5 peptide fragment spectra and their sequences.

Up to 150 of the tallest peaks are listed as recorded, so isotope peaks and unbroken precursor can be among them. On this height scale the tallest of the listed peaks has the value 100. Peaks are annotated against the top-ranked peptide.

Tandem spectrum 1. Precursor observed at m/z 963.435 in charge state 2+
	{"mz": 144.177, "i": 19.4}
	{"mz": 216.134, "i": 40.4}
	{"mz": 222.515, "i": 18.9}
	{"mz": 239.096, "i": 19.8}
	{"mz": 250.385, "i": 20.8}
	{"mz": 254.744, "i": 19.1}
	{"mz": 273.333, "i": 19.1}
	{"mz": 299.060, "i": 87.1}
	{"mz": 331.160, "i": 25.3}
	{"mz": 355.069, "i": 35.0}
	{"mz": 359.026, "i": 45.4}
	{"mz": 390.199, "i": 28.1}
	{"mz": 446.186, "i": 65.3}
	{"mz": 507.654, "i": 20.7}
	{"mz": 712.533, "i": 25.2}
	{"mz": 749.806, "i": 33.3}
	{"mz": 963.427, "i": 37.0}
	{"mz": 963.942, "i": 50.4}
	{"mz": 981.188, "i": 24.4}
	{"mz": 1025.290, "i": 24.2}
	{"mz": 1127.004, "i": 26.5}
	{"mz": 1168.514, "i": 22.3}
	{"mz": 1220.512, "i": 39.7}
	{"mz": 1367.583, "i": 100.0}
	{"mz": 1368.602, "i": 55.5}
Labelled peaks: y3 +NEK at 390.199, y10 at 1220.512, y11 +F at 1367.583, b2 +SK at 216.134, b3 +D at 331.160, b4 +D at 446.186, parent(2+) at 963.427
Putative peptide: SKDDIFTEEDNELNEK
Estimated confidence: very likely

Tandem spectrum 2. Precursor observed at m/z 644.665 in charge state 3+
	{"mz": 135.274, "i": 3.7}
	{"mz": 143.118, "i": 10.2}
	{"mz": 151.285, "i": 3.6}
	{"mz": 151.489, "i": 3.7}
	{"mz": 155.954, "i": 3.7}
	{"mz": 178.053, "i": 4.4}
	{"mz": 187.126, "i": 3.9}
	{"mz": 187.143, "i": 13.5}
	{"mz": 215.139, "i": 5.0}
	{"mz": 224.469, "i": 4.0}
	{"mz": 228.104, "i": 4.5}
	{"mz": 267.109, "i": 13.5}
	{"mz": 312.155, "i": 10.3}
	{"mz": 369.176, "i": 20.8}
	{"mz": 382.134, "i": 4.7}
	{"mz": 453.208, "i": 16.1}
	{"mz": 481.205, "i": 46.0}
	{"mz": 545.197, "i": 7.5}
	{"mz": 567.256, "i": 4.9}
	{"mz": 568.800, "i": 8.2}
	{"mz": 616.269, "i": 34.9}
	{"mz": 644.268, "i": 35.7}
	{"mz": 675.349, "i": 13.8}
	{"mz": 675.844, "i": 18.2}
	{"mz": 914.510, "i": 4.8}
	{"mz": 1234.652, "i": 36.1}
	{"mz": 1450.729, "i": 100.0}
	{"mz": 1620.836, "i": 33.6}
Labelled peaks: y11 at 1234.652, y12(2+) +D at 675.349, y13 +T at 1450.729, y15 +GL at 1620.836, b3 +[Gln->pyro-Glu]-QTV at 312.155, b4 +G at 369.176, internal LT-28 at 187.143, internal LT at 215.139
Putative peptide: [Gln->pyro-Glu]-QTVGLTDVEVTYSRPGAR
Estimated confidence: very likely

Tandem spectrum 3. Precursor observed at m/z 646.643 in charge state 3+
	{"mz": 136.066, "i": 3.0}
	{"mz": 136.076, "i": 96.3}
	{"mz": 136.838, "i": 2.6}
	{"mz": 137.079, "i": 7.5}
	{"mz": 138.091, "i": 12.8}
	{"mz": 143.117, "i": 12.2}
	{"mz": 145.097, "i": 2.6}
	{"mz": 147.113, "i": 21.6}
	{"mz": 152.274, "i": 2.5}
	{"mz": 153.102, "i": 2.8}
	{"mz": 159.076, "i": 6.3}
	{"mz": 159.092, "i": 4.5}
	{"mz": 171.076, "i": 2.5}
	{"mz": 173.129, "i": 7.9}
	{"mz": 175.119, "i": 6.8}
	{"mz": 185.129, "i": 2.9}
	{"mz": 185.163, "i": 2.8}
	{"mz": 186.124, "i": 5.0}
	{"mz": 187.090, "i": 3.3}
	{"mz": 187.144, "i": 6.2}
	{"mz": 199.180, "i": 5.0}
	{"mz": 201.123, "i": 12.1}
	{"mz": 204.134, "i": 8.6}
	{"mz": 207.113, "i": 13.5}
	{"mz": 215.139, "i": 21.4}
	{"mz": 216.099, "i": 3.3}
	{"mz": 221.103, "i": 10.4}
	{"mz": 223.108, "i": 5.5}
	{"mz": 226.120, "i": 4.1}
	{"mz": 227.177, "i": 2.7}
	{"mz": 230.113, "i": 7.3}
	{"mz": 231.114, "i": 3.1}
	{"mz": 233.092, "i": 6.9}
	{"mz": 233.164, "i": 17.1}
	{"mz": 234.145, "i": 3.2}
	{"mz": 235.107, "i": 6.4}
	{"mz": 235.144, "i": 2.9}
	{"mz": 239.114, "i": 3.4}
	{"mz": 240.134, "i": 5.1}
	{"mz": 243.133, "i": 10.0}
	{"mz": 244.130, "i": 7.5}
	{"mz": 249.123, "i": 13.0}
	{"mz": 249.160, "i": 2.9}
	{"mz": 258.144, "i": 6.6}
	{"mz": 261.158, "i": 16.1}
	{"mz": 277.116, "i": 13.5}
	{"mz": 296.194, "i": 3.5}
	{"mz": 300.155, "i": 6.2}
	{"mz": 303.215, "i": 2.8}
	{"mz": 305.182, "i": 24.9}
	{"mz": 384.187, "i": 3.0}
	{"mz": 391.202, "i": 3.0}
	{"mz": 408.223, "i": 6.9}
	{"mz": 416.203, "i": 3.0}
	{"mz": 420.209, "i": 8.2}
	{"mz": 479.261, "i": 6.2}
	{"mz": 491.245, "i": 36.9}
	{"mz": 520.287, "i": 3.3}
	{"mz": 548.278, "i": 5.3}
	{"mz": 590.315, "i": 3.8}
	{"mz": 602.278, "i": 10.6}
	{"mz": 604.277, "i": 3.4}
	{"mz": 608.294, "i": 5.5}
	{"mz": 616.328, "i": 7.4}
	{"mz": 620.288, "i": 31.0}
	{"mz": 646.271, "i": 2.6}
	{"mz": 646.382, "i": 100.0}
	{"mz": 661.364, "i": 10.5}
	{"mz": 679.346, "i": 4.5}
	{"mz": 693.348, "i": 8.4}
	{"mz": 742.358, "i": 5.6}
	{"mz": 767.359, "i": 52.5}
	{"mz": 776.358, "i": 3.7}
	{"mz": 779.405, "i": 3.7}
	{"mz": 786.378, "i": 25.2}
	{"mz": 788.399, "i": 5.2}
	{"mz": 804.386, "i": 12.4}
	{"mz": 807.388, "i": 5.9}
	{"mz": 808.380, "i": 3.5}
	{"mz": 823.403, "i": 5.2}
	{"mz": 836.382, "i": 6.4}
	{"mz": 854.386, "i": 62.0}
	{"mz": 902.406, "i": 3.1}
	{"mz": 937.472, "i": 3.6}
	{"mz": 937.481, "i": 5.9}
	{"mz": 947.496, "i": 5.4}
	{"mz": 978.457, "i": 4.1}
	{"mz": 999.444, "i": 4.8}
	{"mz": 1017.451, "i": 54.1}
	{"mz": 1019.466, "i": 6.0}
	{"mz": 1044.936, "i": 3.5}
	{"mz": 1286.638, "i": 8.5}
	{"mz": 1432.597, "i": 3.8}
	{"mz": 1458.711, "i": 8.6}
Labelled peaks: y1 +K at 147.113, y2 +G at 204.134, y3 +T at 305.182, y4 +D at 420.209, y5 +A at 491.245, y6 +E at 620.288, y7 +F at 767.359, y8 +S at 854.386, y9 +Y at 1017.451, b2 +IF at 261.158, y2-18 at 186.124, y6-18 at 602.278, y8-18 at 836.382, y9-18 at 999.444, b8-18 at 804.386, a2 at 233.164, internal TG at 159.076, internal TV-28 at 173.129, internal TV at 201.123, internal SF-28 at 207.113, internal QS at 216.099, internal TQ at 230.113, internal FT-18 at 231.114, internal SF at 235.107, internal FT at 249.123, internal FE at 277.116, imm. Y at 136.076, imm. Y+i at 137.079
Putative peptide: IFTQSGSTVYSFEADTGK
Estimated confidence: near certain

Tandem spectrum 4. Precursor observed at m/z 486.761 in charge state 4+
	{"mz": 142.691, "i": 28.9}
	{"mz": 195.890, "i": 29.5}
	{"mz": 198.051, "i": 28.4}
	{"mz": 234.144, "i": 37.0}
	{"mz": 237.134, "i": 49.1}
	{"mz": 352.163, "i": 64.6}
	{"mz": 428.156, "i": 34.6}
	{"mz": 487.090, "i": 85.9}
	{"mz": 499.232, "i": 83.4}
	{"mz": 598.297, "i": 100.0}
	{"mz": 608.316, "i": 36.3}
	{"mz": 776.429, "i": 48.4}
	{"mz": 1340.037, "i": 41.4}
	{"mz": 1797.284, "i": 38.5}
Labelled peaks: y2 +SK at 234.144, y7 at 776.429, b2 +VH at 237.134, b3 +D at 352.163, b4 +F at 499.232, b5 +V at 598.297, y11-18(2+) at 608.316
Putative peptide: VHDFVIEAEKGWSLVSK
Estimated confidence: very likely

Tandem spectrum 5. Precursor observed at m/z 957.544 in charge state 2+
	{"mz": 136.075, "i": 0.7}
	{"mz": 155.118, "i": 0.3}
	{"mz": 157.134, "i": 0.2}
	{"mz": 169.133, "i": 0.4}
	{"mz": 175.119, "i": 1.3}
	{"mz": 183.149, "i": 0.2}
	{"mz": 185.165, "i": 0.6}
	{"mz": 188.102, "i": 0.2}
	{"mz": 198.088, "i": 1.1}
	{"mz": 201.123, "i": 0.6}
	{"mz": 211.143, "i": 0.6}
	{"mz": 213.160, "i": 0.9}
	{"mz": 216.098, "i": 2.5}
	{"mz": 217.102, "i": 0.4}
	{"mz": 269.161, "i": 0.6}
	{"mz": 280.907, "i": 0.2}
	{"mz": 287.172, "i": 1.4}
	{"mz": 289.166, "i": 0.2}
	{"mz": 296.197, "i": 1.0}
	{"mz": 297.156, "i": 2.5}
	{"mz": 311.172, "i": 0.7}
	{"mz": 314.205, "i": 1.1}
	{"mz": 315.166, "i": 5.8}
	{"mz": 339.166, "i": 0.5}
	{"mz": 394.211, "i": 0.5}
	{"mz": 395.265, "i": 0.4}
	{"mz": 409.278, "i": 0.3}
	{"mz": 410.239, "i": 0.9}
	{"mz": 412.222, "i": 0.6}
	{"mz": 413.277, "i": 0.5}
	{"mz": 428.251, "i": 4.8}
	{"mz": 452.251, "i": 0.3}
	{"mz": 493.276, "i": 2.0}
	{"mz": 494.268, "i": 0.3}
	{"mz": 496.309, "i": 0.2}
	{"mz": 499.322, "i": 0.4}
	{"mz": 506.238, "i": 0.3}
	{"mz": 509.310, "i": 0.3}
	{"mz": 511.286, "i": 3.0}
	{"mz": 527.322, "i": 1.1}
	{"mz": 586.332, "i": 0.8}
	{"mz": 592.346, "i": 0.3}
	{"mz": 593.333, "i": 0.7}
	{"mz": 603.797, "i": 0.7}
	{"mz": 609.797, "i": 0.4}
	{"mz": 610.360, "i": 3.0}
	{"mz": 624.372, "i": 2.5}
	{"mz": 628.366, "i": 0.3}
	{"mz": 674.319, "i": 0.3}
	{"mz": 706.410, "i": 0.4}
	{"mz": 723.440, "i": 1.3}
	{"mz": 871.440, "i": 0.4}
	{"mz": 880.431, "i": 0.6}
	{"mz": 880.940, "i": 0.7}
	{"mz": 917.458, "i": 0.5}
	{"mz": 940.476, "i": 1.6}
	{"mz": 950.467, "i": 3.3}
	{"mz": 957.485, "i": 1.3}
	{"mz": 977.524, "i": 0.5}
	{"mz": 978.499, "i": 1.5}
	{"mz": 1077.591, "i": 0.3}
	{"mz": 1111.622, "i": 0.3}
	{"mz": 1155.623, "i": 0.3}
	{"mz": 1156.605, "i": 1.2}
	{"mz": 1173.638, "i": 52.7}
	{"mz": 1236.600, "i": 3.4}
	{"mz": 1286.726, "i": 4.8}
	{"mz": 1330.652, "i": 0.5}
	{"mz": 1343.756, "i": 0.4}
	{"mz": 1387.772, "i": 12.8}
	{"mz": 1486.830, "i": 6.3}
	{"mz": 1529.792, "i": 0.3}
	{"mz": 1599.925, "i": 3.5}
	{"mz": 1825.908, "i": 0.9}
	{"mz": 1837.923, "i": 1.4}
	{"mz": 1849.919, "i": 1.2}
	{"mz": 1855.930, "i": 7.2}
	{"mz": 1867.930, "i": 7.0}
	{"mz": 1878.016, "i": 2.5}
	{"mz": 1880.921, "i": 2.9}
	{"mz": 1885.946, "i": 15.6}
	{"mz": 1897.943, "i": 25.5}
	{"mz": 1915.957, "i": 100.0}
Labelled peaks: y1 +R at 175.119, y2 +N at 289.166, y9 at 977.524, y11 +PV at 1173.638, y12 +I at 1286.726, y13 +T at 1387.772, y14 +V at 1486.830, y15 +L at 1599.925, b2 +NT at 216.098, b3 +V at 315.166, b4 +L at 428.251, b5 +V at 527.322, b6 +T at 628.366, y11-17 at 1156.605, b2-18 at 198.088, b3-18 at 297.156, b4-18 at 410.239, b5-18 at 509.310, b6-18 at 610.360, b7-18 at 723.440, a2 at 188.102, a3 at 287.172, a5 at 499.322, internal TVL-18 at 296.197, internal TVL at 314.205, internal TVLV at 413.277, imm. Y at 136.075, b2+i at 217.102
Putative peptide: NTVLVTIPVYNIGGALNR
Estimated confidence: very likely

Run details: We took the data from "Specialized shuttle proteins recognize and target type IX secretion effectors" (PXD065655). The sample under study is from Flavobacterium johnsoniae. The study asks which PorP/SprF-like shuttle proteins recognize Type B C-terminal domains (CTDs) of type IX secretion substrates in Flavobacterium johnsoniae. Strains producing sfGFP fused to various CTDs, or periplasmic sfGFP as a control, were cross-linked and anti-GFP pull-downs were analysed by label-free quantitative proteomics, with three biological replicates each injected three times. Cells cross-linked with DSSO, lysed in DDM, anti-GFP agarose pull-down, short SDS-PAGE stacking, in-gel trypsin digest; nanoLC C18 50 cm, Q Exactive Plus, data-dependent top-10 HCD, label-free quantification. The protein sample was treated with trypsin for digestion. Instrument of acquisition: Q Exactive Plus. These are deconvoluted peaks, so an ion of higher charge, the precursor included, can appear at its 1+ m/z.